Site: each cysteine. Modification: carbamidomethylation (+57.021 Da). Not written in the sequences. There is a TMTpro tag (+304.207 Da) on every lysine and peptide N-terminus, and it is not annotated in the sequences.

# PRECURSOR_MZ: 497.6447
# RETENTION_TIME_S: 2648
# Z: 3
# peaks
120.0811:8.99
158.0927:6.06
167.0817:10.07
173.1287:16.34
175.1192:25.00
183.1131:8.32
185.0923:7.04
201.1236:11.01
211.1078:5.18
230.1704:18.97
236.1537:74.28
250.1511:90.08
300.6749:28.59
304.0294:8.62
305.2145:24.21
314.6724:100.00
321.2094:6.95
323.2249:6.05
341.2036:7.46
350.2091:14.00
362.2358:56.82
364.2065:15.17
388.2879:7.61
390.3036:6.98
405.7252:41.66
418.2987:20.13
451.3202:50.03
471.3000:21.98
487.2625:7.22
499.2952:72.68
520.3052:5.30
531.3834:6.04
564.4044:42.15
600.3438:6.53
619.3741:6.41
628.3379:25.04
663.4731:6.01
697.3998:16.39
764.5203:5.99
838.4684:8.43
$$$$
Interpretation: GHEVTVLK
How sure: firm, 99%
Modified residues: only the fixed ones | Calculated mass: 1489.9114 Da | Precursor mass error: +0.6 ppm | Backbone bonds with an ion: 7 of 7 | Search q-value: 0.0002 | Precursor neutral mass: 1489.912 Da
Fragment matches: [(173.1287, "int. VT-CO"), (183.1131, "int. VT-H2O"), (201.1236, "int. VT"), (250.1511, "b2++"), (305.2145, "tag ion"), (314.6724, "b3++"), (362.2358, "b1"), (364.2065, "b4++"), (405.7252, "b5-H2O++"), (451.3202, "y1"), (471.3000, "a2"), (499.2952, "b2"), (564.4044, "y2"), (600.3438, "a3"), (628.3379, "b3"), (663.4731, "y3"), (764.5203, "y4")]

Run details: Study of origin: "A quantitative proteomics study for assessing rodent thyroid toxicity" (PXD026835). The biological material was derived from Rattus norvegicus. Tissue lysed in RIPA buffer with inhibitors; SP3 digestion with trypsin; TMTpro 16-plex labelling; two fractions; nano-LC (UltiMate 3000, NanoMate ESI) on Q Exactive HF, top-15 data-dependent acquisition. Conditions of this sample: strain: Wistar (RjHan:WI), male; material: liver; fraction: 1. Digestion: trypsin. The fragmentation method was HCD, and the measurements were made on Q Exactive HF.